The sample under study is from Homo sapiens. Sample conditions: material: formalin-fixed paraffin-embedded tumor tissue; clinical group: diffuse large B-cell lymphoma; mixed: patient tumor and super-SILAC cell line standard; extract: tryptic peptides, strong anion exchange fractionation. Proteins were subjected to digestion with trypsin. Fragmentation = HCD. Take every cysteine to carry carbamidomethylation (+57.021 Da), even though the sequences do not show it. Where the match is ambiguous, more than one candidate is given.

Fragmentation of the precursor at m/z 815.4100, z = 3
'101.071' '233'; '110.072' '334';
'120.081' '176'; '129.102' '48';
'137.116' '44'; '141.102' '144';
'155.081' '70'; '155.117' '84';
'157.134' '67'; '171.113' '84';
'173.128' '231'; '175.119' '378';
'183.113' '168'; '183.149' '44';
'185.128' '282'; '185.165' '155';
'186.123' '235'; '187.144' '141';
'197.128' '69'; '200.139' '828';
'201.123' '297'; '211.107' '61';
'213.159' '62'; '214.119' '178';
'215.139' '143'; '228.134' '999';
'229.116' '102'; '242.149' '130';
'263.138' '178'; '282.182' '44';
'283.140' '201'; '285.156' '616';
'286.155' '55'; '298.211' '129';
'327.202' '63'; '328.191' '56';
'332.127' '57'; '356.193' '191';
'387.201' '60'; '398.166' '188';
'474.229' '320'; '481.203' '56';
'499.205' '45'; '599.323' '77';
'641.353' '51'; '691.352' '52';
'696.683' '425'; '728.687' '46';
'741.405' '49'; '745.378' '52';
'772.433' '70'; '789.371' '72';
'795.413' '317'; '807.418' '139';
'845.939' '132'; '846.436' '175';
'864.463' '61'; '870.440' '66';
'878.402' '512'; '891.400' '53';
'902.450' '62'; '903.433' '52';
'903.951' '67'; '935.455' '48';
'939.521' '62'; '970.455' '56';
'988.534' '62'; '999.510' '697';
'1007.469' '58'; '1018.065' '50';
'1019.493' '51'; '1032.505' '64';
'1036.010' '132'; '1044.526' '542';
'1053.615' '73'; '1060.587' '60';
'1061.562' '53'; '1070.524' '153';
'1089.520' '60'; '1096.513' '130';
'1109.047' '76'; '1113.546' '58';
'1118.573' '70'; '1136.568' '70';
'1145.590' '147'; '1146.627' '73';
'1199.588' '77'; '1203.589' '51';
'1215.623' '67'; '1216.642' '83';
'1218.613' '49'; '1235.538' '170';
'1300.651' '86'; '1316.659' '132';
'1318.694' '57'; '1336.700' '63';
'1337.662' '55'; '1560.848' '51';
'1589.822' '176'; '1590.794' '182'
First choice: NIGAPGQDTPGVSLHPLSLDSPDR selected as M+1
How sure: very likely, 85%
Next best: anything else (long shot, 15%)
Formula: C104H167N31O37 | Calculated mass: 2442.2139 Da | Protein: Rho guanine nucleotide exchange factor 1 (ARHGEF1, Q92888) | Location: 313-336 | Protein's organism: Homo sapiens | Stretches of unproven order: N1-I2, P5-D8, P10-V12, S13-L14, S18-D20, P22-D23
Matched peaks: imm Q (101.071) | imm H (110.072) | int. PG (155.081) | int. IG (171.113) | int. SL-CO (173.128) | y1+ (175.119) | int. SL-H2O (183.113) | a2+ (200.139) | int. SL (201.123) | b2-NH3+ (211.107) | b2+ (228.134) | int. LD (229.116) | int. IGA (242.149) | int. PGQ (283.140) | b3+ (285.156) | b4+ (356.193) | y3+ (387.201) | int. PGQD (398.166) | y4+ (474.229) | y7+ (789.371) | y15++ (795.413) | y16++ (845.939) | y16++ M+1 (846.436) | y8+ (902.450) | y9+ (999.510) | y20-NH3++ (1036.010) | y20++ (1044.526) | b12-H2O+ (1089.520) | y10-H2O+ (1118.573) | y10+ (1136.568) | y12-H2O+ (1318.694) | y12+ (1336.700) | y15+ (1589.822)